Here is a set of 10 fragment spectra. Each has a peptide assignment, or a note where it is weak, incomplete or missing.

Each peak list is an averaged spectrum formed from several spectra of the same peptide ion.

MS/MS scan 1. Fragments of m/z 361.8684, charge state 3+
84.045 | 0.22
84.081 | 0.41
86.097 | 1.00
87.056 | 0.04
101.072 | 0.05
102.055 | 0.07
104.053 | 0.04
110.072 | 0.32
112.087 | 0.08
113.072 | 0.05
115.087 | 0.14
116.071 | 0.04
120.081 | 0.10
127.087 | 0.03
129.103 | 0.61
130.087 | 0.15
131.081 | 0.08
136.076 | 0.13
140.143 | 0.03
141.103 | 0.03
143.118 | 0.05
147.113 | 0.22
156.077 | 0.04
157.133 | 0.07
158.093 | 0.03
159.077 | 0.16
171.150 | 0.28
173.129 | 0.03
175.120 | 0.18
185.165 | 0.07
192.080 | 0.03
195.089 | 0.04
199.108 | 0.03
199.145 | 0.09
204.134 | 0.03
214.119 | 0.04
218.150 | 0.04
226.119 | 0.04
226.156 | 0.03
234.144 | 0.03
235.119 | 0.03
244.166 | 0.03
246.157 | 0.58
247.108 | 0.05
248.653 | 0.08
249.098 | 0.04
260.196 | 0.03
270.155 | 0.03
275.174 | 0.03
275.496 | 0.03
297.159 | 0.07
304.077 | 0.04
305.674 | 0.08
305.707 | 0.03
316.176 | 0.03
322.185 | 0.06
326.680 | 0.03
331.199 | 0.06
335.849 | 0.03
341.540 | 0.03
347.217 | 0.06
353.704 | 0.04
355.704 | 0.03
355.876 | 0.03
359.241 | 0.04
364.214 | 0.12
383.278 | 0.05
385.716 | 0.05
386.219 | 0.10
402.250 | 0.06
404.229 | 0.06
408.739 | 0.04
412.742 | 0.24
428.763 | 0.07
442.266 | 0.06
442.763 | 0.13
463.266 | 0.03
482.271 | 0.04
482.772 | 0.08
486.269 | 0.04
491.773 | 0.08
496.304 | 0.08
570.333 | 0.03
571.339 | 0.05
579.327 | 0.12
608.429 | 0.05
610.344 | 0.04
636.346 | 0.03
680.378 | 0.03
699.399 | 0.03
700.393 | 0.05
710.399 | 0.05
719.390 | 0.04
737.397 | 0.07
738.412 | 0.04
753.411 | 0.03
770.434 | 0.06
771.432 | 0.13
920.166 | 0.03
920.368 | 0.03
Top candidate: TGTPPRIDAR
Confidence: 99%
Modified residues: none
Chemical formula: C45H78N16O15
Share of listed intensity explained: 34%
Order taken from the database: P5-D8
Marked peaks:
86.097: imm. L/I
112.087: imm. R-NH3
131.081: a2
158.093: y1-NH3
159.077: b2
175.120: y1
246.157: y2
275.496: y7+++
297.159: b6-NH3++
355.704: y6-NH3++
364.214: y6++
404.229: y7-NH3++
412.742: y7++
463.266: y8++
482.271: int PRID
482.772: y9-H2O++
491.773: y9++
579.327: int PPRID
710.399: y6-NH3

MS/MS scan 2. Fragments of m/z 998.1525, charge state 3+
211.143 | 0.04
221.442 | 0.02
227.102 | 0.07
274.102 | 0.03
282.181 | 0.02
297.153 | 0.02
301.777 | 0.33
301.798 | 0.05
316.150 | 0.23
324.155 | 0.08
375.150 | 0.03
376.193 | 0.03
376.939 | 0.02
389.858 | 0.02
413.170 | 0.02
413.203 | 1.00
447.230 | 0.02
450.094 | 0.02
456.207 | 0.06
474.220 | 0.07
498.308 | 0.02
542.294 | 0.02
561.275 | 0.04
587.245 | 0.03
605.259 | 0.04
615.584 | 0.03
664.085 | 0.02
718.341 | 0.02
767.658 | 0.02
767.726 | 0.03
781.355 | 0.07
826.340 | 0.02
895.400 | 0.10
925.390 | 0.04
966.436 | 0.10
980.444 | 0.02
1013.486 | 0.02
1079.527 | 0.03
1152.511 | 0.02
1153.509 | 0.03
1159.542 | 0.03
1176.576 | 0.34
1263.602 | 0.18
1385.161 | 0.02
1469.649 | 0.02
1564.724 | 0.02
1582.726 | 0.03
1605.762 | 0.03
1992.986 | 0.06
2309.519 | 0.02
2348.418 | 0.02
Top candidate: TGDTVMIDTANGVLGGNLSPLANGYNASNR
Confidence: 90%
Modified residues: none
Chemical formula: C124H202N38O46S
Share of listed intensity explained: 40%
Order taken from the database: T1-D3, D8-L18, G24-Y25, S28-R30
Marked peaks:
274.102: b3
282.181: int PLA
316.150: int DTV
375.150: b4
376.193: y3
447.230: y4
456.207: b5-H2O
474.220: b5
561.275: y5
587.245: b6-H2O
605.259: b6
718.341: b7
781.355: y7
895.400: y8
966.436: y9
1079.527: y10
1159.542: y11-NH3
1176.576: y11
1263.602: y12

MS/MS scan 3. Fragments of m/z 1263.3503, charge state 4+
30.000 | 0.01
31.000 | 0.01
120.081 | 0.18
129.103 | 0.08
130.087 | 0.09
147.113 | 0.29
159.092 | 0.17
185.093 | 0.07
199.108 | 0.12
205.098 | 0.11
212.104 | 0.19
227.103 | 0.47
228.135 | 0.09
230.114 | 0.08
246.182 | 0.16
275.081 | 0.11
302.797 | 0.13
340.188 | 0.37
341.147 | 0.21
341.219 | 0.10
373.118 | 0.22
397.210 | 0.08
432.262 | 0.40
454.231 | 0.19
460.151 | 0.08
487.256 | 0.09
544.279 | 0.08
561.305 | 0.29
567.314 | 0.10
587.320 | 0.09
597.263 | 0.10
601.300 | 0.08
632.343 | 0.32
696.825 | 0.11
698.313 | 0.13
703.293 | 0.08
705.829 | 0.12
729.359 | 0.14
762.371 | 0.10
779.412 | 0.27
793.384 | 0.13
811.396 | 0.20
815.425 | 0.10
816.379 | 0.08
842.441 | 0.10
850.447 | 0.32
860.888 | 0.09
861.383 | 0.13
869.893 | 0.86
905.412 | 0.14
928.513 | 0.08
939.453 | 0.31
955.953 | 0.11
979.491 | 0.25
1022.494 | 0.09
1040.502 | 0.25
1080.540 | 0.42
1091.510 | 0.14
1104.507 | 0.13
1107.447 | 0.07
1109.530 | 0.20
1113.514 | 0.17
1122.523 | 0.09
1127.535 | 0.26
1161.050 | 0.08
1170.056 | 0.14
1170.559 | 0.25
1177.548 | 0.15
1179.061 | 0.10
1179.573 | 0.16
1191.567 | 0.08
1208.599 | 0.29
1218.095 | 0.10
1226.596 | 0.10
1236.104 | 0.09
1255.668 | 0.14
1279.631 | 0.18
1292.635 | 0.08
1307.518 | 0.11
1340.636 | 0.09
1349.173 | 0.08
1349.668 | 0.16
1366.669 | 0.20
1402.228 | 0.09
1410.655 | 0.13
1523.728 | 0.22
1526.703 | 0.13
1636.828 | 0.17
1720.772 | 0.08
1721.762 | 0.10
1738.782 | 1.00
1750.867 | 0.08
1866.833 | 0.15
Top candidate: TTHQETLQTSPDAILNC(cam)MTTIIIN(deam)PELFGAPDC(cam)SAQTEAFAEWVK
Confidence: 95%
Modified residues: carbamidomethylation on C17, deamidation on N24 and carbamidomethylation on C33
Chemical formula: C220H341N55O75S3
Share of listed intensity explained: 84%
Order taken from the database: T1-E5, P11-A13, M18-T20, I22-N24, P25-F28, P31-D32
Marked peaks:
120.081: imm. F
129.103: y1-H2O
130.087: y1-NH3
147.113: y1
159.092: imm. W
185.093: b2-H2O
199.108: int PE-CO
205.098: int FG
212.104: int QT-H2O
227.103: int PE
228.135: int LN
230.114: int QT
246.182: y2
275.081: int NC(cam)
340.188: int PEL
341.147: b6-NH3++
341.219: int ILN
373.118: int PDC(cam)
397.210: int PDAI
432.262: y3
460.151: int PDC(cam)S
487.256: int PELF
544.279: y4-NH3
561.305: y4
597.263: b5
632.343: y5
696.825: b13-H2O++
698.313: b6
705.829: b13++
762.371: b14++
779.412: y6
793.384: b7-H2O
811.396: b7
850.447: y7
860.888: y15-H2O++
861.383: y15-NH3++
869.893: y15++
905.412: y16++
939.453: b8
955.953: b17++
979.491: y8
1022.494: b9-H2O
1040.502: b9
1080.540: y9
1109.530: b10-H2O
1113.514: b20-H2O++
1122.523: b20++
1127.535: b10
1170.056: b21-H2O++
1170.559: b21-NH3++
1179.061: b21++
1179.573: b21++ 13C
1191.567: y10-NH3
1208.599: y10
1226.596: b22-H2O++
1279.631: y11
1349.668: b24++
1366.669: y12
1410.655: b13
1523.728: b14
1526.703: y13
1636.828: b15
1720.772: y15-H2O
1721.762: y15-NH3
1738.782: y15
1750.867: b16
1866.833: y17

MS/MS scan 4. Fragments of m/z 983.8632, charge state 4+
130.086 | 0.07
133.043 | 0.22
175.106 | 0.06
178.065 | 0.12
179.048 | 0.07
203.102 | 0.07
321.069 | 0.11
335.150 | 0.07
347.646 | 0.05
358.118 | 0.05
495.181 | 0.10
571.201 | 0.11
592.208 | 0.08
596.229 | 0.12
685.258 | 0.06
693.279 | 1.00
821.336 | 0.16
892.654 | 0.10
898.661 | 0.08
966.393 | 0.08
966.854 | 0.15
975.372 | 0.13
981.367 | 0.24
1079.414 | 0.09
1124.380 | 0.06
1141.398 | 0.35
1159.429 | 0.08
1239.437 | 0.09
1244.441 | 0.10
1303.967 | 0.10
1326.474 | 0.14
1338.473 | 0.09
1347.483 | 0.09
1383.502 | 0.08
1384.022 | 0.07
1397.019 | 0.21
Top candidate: TTC(cam)C(cam)RPSC(cam)C(cam)VSSC(cam)C(cam)RPQC(cam)C(cam)QSVC(cam)C(cam)QPTC(cam)C(cam)R
Confidence: 90%
Modified residues: carbamidomethylation on C3, carbamidomethylation on C4, carbamidomethylation on C8, carbamidomethylation on C9, carbamidomethylation on C13, carbamidomethylation on C14, carbamidomethylation on C18, carbamidomethylation on C19, carbamidomethylation on C23, carbamidomethylation on C24, carbamidomethylation on C28 and carbamidomethylation on C29
Chemical formula: C142H238N54O53S12
Share of listed intensity explained: 69%
Order taken from the database: C3-C9, V10-S11, S12-R15, P16-Q17, Q20-V22, C29-R30
Marked peaks:
133.043: imm. C(cam)
175.106: a2
203.102: b2
321.069: int C(cam)C(cam)
335.150: y2
495.181: y3
571.201: y8++
592.208: b9++
596.229: y4
685.258: b11++
693.279: y5
821.336: y6
966.854: b15++
981.367: y7
1079.414: b17++
1124.380: y8-NH3
1141.398: y8
1159.429: b18++
1239.437: b19++
1338.473: b21-NH3++

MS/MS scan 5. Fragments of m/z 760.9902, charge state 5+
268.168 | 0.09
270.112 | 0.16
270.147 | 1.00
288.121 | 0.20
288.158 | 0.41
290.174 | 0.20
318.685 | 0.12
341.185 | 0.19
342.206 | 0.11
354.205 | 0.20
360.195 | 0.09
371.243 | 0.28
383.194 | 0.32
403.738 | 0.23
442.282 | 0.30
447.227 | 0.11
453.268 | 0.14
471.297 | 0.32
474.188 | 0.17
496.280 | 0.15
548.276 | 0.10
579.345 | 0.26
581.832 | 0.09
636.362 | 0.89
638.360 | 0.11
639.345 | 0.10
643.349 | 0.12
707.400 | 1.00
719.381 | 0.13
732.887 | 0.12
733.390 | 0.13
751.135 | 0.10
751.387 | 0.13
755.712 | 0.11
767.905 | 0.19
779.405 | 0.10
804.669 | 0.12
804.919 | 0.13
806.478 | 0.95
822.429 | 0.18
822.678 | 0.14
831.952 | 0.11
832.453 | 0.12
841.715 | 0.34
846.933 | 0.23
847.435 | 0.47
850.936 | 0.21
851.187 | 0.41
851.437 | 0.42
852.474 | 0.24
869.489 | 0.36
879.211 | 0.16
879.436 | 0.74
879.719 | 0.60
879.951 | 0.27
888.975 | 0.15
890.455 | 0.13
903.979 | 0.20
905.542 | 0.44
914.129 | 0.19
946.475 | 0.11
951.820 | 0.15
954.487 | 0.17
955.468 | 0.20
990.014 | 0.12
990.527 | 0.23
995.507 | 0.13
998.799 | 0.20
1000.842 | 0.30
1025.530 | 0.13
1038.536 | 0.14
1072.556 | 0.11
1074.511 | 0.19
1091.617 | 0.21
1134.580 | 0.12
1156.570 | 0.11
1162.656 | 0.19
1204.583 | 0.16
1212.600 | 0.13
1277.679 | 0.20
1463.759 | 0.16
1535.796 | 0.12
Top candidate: SSILDATIFLADKNDFAAMNKAWDAWVVAGHAPVR
Confidence: 99%
Modified residues: none
Chemical formula: C173H262N46O49S
Share of listed intensity explained: 53%
Order taken from the database: S1-I3, L4-T7, D12-N14, D15-F16, P33-R35
Marked peaks:
268.168: int APV
270.112: int DAT-H2O
270.147: b3-H2O
288.121: int DAT
288.158: b3
290.174: y5++
318.685: y6++
342.206: int ILD
354.205: y7++
371.243: y3
403.738: y8++
442.282: y4
447.227: int FLAD
453.268: y9++
579.345: y5
581.832: y11++
636.362: y6
639.345: y12++
707.400: y7
767.905: y14++
806.478: y8
831.952: y15++
832.453: y15++ 13C
888.975: y16++
890.455: y24+++
905.542: y9
914.129: y25+++
951.820: y26+++
954.487: y17++
990.014: y18++
990.527: y18++ 13C
1000.842: y27+++
1025.530: y19++
1038.536: y28+++
1091.617: y10
1156.570: y21++
1162.656: y11
1277.679: y12
1463.759: y13

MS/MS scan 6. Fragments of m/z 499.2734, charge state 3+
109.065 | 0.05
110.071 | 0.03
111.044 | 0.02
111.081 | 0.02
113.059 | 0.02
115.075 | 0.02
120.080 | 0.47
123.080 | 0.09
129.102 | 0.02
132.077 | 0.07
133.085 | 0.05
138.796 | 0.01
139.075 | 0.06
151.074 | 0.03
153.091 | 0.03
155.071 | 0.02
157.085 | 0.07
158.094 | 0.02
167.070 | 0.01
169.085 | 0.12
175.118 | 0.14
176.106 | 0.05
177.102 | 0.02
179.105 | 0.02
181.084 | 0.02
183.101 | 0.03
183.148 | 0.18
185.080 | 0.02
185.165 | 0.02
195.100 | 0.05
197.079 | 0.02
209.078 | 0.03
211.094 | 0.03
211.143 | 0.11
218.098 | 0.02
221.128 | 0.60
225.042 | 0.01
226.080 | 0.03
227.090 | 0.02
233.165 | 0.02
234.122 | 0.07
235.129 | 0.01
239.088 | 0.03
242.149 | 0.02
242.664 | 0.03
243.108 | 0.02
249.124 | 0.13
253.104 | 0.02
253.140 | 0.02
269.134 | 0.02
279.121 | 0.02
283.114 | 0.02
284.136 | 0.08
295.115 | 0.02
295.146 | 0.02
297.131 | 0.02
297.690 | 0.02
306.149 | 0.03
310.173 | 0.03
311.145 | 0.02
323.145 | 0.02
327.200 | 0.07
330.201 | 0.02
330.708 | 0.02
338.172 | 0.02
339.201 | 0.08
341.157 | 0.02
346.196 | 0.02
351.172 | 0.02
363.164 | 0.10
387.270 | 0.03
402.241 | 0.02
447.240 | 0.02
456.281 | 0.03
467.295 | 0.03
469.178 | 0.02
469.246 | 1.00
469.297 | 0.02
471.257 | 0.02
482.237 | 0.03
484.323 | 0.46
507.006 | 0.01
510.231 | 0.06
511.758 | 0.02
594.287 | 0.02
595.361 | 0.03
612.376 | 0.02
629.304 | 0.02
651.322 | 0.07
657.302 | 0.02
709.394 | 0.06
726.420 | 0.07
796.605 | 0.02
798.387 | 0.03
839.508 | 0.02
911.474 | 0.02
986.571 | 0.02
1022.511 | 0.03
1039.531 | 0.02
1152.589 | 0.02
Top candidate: TFNFFINQPLVR
Confidence: 99%
Modified residues: none
Chemical formula: C72H106N18O17
Share of listed intensity explained: 41%
Order taken from the database: T1-F2, L10-V11
Marked peaks:
120.080: imm. F
158.094: y1-NH3
175.118: y1
221.128: a2
242.664: y4++
249.124: b2
339.201: int QPL
363.164: b3
387.270: y3
467.295: y4-NH3
482.237: a4
484.323: y4
510.231: b4
595.361: y5-NH3
612.376: y5
629.304: a5
657.302: b5
709.394: y6-NH3
726.420: y6
839.508: y7
986.571: y8

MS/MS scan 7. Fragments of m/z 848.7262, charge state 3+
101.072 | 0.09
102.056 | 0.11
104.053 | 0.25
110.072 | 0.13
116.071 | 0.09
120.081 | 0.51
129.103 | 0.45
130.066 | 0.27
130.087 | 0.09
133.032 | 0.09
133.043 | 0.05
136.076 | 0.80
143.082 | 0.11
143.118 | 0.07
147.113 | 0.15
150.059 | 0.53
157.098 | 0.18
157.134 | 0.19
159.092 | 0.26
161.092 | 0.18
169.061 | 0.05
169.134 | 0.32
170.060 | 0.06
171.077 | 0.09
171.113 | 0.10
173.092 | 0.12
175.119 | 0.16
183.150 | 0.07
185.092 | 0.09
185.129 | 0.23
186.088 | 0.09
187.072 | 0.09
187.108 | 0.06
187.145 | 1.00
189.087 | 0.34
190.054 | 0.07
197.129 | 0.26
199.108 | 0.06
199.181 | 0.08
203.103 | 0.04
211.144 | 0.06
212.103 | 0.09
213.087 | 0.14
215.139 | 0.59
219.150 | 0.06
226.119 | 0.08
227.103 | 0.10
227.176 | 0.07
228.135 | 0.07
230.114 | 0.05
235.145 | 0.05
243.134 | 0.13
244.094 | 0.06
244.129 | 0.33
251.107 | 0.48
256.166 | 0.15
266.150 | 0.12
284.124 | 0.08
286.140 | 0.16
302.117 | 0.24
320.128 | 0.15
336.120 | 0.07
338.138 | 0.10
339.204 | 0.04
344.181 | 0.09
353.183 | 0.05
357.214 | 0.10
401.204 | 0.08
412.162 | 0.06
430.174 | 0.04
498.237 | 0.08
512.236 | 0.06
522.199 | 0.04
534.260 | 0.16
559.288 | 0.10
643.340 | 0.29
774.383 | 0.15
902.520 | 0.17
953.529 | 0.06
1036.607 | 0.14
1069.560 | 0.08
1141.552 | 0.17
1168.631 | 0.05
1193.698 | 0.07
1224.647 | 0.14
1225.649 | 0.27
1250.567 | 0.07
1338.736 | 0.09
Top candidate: TLEGWGYDYYVFDKVSSPVSTM
Confidence: 90%
Modified residues: none
Chemical formula: C118H166N24O37S
Share of listed intensity explained: 39%
Order taken from the database: T1-L2, W5-S17, P18-V19
Marked peaks:
102.056: imm. E
104.053: imm. M
120.081: imm. F
136.076: imm. Y
150.059: y1
159.092: imm. W
187.145: a2
197.129: b2-H2O
215.139: b2
251.107: y2
320.128: y3-H2O
336.120: int GYD
338.138: y3
344.181: b3
401.204: b4
430.174: int EGWG
522.199: int WGYD
534.260: y5

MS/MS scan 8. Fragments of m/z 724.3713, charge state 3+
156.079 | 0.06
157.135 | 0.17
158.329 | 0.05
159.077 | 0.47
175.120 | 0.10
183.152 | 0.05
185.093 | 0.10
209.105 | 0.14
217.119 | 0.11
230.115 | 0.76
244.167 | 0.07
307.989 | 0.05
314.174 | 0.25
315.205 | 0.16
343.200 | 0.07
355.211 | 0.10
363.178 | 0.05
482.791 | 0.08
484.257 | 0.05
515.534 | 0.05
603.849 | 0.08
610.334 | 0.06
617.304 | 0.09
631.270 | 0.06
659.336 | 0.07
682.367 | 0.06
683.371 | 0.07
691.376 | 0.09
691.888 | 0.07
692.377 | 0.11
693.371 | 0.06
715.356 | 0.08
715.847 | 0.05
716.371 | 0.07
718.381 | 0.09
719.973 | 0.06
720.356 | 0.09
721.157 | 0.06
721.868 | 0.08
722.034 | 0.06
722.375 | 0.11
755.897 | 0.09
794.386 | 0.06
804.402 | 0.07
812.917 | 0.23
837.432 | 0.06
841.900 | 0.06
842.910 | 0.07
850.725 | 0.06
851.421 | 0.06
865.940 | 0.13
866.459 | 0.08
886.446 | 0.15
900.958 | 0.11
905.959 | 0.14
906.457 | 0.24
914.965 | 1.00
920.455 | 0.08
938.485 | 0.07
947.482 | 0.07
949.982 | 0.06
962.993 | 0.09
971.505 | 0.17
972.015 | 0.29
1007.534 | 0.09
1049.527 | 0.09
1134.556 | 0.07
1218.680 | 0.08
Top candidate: TGAIGFNEYLNHTRLEHAK
Confidence: 99%
Modified residues: none
Chemical formula: C96H147N29O29
Share of listed intensity explained: 54%
Order taken from the database: T1-G2, L10-L15, H17-K19
Marked peaks:
159.077: b2
209.105: int HA
230.115: b3
315.205: a4
343.200: b4
355.211: y3
484.257: y4
682.367: y11-H2O++
691.376: y11++
691.888: y11++ 13C
755.897: y12++
804.402: y13-NH3++
812.917: y13++
886.446: y14++
905.959: y15-H2O++
906.457: y15-NH3++
914.965: y15++
962.993: y16-NH3++
971.505: y16++
972.015: y16++ 13C
1218.680: y10

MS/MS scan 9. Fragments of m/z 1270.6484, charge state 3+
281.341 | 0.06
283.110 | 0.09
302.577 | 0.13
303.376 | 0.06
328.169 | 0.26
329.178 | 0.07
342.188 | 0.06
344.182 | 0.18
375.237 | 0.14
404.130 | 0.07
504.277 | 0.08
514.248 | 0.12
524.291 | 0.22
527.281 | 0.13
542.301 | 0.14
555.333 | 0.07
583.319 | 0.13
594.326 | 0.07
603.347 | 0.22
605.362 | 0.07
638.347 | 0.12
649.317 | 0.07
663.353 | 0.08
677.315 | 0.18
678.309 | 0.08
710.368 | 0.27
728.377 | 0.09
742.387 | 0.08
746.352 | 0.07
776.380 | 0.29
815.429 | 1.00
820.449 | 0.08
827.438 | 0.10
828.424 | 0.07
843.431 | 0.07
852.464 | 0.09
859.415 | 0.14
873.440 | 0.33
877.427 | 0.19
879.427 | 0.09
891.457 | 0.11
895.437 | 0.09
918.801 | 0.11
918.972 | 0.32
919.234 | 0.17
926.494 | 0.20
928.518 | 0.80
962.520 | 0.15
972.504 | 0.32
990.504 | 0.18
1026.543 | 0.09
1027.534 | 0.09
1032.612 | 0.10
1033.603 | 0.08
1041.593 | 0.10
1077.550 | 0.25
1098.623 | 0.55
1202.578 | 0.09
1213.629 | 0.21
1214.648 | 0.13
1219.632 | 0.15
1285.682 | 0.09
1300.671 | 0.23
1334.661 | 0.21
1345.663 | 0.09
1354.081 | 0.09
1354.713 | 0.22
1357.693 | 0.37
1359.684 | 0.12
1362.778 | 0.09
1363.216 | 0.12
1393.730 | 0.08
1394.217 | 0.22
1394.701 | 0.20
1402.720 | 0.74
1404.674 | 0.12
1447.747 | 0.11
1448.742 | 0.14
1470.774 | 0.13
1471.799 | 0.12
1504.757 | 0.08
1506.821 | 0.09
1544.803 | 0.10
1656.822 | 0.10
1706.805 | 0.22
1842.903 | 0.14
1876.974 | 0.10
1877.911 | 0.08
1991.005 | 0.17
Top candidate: TLPMVWYVP(ox)PLSPIQSAADAGELGSN(deam)GILPDVESLR
Confidence: 30%
Close rivals: TLPMVWYVPP(ox)LSPIQSAADAGELGSN(deam)GILPDVESLR (30%); TLPMVWYVPPLSP(ox)IQSAADAGELGSN(deam)GILPDVESLR (30%)
The site of the modification is ambiguous.
Marked peaks (top candidate):
328.169: int PMV
329.178: int IQS
342.188: int LPM
375.237: y3
504.277: y4
514.248: int PMVW
524.291: b5-H2O
542.301: b5
603.347: y5
677.315: int PMVWY
678.309: int PMVWY 13C
710.368: b6-H2O
728.377: b6
776.380: int PMVWYV
815.429: y7
873.440: b7-H2O
891.457: b7
928.518: y8
962.520: a8
972.504: b8-H2O
990.504: b8
1041.593: y9
1098.623: y10
1213.629: y11
1214.648: y11 13C
1300.671: y12
1345.663: y27-NH3++
1357.693: y13
1470.774: y14
1471.799: y14 13C
1656.822: y16
1842.903: y18

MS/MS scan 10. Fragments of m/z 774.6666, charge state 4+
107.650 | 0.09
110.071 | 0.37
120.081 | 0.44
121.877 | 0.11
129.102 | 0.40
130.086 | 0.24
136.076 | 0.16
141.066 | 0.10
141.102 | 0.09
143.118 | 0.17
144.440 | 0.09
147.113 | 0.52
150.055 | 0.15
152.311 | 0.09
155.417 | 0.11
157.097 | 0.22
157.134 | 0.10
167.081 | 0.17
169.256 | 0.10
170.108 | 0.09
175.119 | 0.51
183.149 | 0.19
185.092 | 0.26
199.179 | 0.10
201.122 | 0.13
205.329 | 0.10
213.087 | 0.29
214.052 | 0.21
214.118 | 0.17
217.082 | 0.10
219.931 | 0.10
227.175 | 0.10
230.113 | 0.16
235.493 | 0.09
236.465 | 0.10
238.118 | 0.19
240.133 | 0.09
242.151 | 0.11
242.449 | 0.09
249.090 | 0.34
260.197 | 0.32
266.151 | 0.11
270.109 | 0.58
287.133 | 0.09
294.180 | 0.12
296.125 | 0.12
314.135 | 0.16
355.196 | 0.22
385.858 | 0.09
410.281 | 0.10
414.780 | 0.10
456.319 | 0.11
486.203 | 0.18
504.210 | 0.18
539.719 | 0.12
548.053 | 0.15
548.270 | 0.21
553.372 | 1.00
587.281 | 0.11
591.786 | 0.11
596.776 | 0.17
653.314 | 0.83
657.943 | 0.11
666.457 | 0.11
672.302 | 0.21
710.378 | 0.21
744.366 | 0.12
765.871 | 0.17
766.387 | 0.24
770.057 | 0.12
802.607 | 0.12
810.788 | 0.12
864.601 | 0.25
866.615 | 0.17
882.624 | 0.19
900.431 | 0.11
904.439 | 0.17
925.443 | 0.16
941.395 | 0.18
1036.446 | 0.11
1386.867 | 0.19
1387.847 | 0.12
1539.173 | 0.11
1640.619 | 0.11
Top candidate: TM(ox)PSAPAPDGLPSETQIAQSLAHLLPPVLK
Confidence: 90%
Modified residues: oxidation on M2
Chemical formula: C138H227N35O43S
Share of listed intensity explained: 39%
Order taken from the database: T1-M2, P3-A5, P6-A7, P8-G10, L11-I17, A18-L24, P27-V28
Marked peaks:
110.071: imm. H
129.102: y1-H2O
130.086: y1-NH3
147.113: y1
185.092: b2-CH4SO
240.133: int APA
249.090: b2
260.197: y2
266.151: int PAP
270.109: int PDG
287.133: int AQS
294.180: int PPV
296.125: int PSE-H2O
314.135: int PSE
355.196: int GLPS
456.319: y4
486.203: b5-H2O
504.210: b5
553.372: y5
666.457: y6
672.302: b7
941.395: b10
1386.867: y13

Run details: Organism of origin: Escherichia coli. Fragmentation method: HCD.